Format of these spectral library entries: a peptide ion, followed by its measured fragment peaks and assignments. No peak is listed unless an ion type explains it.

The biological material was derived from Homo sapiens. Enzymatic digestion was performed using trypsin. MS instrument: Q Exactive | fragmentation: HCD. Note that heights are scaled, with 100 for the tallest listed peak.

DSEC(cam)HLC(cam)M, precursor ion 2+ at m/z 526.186
#1 102.055	36 = imm E
#2 104.053	36 = imm M
#3 110.072	26 = imm H
#4 133.043	42 = imm C(cam)
#5 150.059	68 = y1+
#6 175.071	100 = a2+
#7 185.056	18 = b2-H2O+
#8 203.066	48 = b2+
#9 310.089	42 = y2+
#10 314.099	19 = b3-H2O+
#11 411.182	20 = int(C(cam)HL)
#12 442.656	8 = b7-H2O++
#13 540.223	20 = int(EC(cam)HL)
#14 560.234	9 = y4+
#15 601.202	16 = a5+
#16 629.196	17 = b5+
#17 720.262	31 = y5+
#18 742.278	38 = b6+
#19 849.308	28 = y6+
#20 902.300	21 = b7+
Probability correct: 99%

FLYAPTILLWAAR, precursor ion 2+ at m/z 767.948
#1 120.081	17 = imm F
#2 136.076	14 = imm Y
#3 175.120	3 = y1+
#4 199.108	3 = int(PT)
#5 207.113	3 = int(YA-CO)
#6 233.165	32 = a2+
#7 235.108	4 = int(YA)
#8 246.157	2 = y2+
#9 261.160	37 = b2+
#10 277.155	3 = int(LY)
#11 294.182	2 = int(PTI-H2O)
#12 312.194	2 = int(PTI)
#13 317.195	4 = y3+
#14 348.191	3 = int(LYA)
#15 424.223	33 = b3+
#16 425.277	1 = int(PTIL)
#17 467.266	3 = a4+
#18 495.261	7 = b4+
#19 503.271	7 = y4+
#20 520.817	18 = y9++
#21 556.338	2 = y10++
#22 616.358	7 = y5+
#23 729.441	12 = y6+
#24 842.525	5 = y7+
#25 943.577	6 = y8+
#26 1022.613	2 = y9-H2O+
#27 1040.626	100 = y9+
#28 1111.663	24 = y10+
#29 1274.727	27 = y11+
Probability correct: 99%

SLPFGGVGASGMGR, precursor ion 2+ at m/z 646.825
#1 120.081	13 = imm F
#2 173.128	29 = a2+
#3 183.148	6 = int(LP-CO)
#4 201.122	15 = b2+
#5 211.143	2 = int(LP)
#6 217.133	29 = int(PF-CO)
#7 232.140	4 = y2+
#8 245.128	22 = int(PF)
#9 302.148	4 = int(PFG)
#10 359.171	6 = y8-NH3++
#11 420.200	4 = y4+
#12 458.240	10 = int(PFGGV)
#13 498.236	3 = y11++
#14 507.235	11 = y5+
#15 537.760	5 = y12-H2O++
#16 546.765	100 = y12++
#17 578.265	4 = y6+
#18 635.292	33 = y7+
#19 734.359	8 = y8+
#20 791.377	10 = y9+
#21 848.401	45 = y10+
#22 995.472	16 = y11+
#23 1092.523	20 = y12+
Probability correct: 99%

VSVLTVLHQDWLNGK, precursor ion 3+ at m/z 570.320
#1 129.103	15 = y1-H2O+
#2 159.114	83 = a2+
#3 169.098	17 = b2-H2O+
#4 187.108	91 = b2+
#5 204.135	21 = y2+
#6 268.166	58 = b3-H2O+
#7 314.209	14 = int(VLT)
#8 318.177	44 = y3+
#9 499.248	16 = y8++
#10 555.794	36 = y9++
#11 655.849	94 = y11++
#12 712.389	95 = y12++
#13 732.367	13 = y6+
#14 761.929	77 = y13++
#15 796.927	13 = y14-NH3++
#16 805.447	100 = y14++
#17 860.424	16 = y7+
#18 997.486	40 = y8+
Probability correct: 99%

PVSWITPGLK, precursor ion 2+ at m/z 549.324
#1 129.103	7 = y1-H2O+
#2 130.087	5 = y1-NH3+
#3 147.113	5 = y1+
#4 169.134	98 = a2+
#5 187.109	31 = int(VS)
#6 197.129	50 = b2+
#7 215.140	5 = int(IT)
#8 274.120	3 = int(SW)
#9 284.161	6 = b3+
#10 414.273	47 = y4+
#11 515.320	18 = y5+
#12 540.317	5 = p-H2O++
#13 628.404	19 = y6+
#14 814.480	13 = y7+
#15 901.517	100 = y8+
#16 1000.581	18 = y9+
Probability correct: 99%

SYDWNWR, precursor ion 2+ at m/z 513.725
#1 136.076	17 = imm Y
#2 159.092	6 = imm W
#3 175.119	8 = y1+
#4 223.107	100 = a2+
#5 251.102	14 = b2+
#6 279.098	4 = int(YD)
#7 361.197	5 = y2+
#8 366.130	6 = b3+
#9 458.215	2 = y3-NH3+
#10 470.207	1 = y6++
#11 475.242	9 = y3+
#12 661.320	29 = y4+
#13 759.320	1 = y5-NH3+
#14 776.346	68 = y5+
#15 939.410	2 = y6+
Probability correct: 99%